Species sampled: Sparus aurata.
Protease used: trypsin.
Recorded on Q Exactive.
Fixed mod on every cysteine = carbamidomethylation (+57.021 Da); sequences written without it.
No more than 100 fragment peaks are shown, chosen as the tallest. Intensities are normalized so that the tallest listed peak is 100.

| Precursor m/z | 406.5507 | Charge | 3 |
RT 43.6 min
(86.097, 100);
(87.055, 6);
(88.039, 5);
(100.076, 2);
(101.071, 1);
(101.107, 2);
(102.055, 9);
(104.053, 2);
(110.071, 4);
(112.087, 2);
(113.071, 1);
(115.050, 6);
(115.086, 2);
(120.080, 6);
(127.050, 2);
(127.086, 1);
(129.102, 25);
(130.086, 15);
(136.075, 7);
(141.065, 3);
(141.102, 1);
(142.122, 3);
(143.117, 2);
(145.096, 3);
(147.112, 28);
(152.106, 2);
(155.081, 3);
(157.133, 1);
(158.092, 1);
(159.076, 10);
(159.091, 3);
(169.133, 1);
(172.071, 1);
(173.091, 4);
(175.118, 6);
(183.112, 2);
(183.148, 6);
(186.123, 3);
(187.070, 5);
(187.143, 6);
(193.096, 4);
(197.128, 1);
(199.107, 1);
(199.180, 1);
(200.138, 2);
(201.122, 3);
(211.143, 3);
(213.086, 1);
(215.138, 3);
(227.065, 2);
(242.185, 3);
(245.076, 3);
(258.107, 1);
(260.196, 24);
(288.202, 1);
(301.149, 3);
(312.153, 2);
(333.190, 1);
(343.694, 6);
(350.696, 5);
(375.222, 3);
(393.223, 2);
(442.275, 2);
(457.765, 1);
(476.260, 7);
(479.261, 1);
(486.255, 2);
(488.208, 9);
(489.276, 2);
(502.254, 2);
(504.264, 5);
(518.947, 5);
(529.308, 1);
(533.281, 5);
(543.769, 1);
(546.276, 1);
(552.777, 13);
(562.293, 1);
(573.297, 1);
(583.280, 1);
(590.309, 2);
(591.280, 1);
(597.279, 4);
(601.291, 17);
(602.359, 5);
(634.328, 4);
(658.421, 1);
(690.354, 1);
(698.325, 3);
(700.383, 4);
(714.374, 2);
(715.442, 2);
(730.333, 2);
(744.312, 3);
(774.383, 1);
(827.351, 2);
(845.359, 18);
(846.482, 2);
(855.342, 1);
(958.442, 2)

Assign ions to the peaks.
  147.11 y1 +K
  260.20 y2 +L
  375.22 y3 +D
  504.26 y4 +E
  502.25 y8++
  552.78 y9++ +T
  215.14 b2 +LT
  186.12 b3++ +R
  601.29 b5 +DD
  301.15 b5++
  714.37 b6 +I
  958.44 b8 +ED
  129.10 y1-H2O
  130.09 y1-NH3
  242.19 y2-H2O
  486.26 y4-H2O
  543.77 y9-H2O++
  197.13 b2-H2O
  583.28 b5-H2O
  187.14 a2
  573.30 a5
  227.07 ED-H2O internal
  245.08 ED internal
  488.21 TRDD internal
  86.10 imm(L/I)
  88.04 imm(D)
  101.11 imm(K)
  102.06 imm(E)
  112.09 imm(R-NH3)

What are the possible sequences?
* LTRDDIEDLK 0.99

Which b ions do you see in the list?
b2, b3, b5, b6 and b8.

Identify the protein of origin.
tRNA (adenine(58)-N(1))-methyltransferase non-catalytic subunit TRM6 (TRMT6, A0A671U5F9), residues 99 to 108.

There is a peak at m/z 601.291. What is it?
Identity of m/z 601.291: b5 - the first 5 residues (LTRDD), charge 1+.

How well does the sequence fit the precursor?
Compared with the calculated m/z (406.5506), the error amounts to +0.3 ppm.